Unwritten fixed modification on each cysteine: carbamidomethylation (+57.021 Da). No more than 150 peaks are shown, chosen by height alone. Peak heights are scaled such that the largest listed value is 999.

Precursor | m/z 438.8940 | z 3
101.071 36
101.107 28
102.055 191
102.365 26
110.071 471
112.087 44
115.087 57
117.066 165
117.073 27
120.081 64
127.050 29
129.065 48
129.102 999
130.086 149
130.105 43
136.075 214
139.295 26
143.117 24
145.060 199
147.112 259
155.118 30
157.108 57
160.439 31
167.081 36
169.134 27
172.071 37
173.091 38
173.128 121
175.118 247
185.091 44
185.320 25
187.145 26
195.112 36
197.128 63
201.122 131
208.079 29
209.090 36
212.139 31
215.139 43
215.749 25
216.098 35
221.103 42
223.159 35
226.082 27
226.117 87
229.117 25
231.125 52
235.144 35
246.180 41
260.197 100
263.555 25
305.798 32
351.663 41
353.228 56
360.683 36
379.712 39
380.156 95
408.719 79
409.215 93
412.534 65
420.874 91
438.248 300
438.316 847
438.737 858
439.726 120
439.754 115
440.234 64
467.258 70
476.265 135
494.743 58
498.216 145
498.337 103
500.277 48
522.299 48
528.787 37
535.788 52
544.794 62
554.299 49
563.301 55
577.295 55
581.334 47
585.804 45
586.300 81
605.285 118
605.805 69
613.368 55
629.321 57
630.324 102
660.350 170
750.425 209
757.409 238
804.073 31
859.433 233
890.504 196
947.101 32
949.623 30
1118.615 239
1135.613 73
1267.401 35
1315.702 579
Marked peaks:
mz,ion
147.112,y1 +K
260.197,y2 +L
476.265,y4 +TD
563.301,y5 +S
660.350,y6 +P
757.409,y7 +P
500.277,y9++ +NK
528.787,y10++ +G
585.804,y11++ +N
145.060,b2 +SG
129.102,y1-H2O
130.086,y1-NH3
577.295,y11-NH3++
605.805,y12-NH3++
127.050,b2-H2O
117.066,a2
101.107,immonium K
130.105,y1-H2O iso1
Best candidate: SGNGNKPPSTDLK - 99%
Modified residues: none | Chemical formula: C54H91N17O21 | Precursor mass error: +2.0 ppm | Explained intensity: 25% | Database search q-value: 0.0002 | Organism: Homo sapiens | Measured neutral mass: 1313.660 Da

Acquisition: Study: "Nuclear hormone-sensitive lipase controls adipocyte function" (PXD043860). The biological material was derived from Homo sapiens. Digestion of the proteins employed trypsin. Spectra were acquired on Q Exactive. Where isotope peaks gave a fragment's charge, it was converted to its singly charged m/z.